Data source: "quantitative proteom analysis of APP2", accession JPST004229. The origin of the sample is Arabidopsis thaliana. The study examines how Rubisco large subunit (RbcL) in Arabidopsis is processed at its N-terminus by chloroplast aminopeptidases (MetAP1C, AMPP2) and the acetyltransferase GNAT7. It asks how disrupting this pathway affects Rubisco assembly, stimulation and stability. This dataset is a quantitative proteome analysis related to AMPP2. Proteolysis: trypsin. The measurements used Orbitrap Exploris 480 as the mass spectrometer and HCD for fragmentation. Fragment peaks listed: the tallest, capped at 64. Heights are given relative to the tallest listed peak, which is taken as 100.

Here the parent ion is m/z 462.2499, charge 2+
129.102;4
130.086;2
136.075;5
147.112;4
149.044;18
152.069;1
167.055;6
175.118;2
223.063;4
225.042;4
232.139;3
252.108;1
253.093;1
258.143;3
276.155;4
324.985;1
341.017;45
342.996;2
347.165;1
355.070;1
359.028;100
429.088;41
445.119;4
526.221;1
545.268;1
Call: DHGAVTPVK
Estimated confidence: 90%
Other candidates: none found
Mods: none
Calculated mass: 922.4872 Da
Precursor error: -2.1 ppm
Precursor neutral mass: 922.485 Da
Ions assigned: 147.112 y1, 253.093 b2, 129.102 y1-18, 130.086 y1-17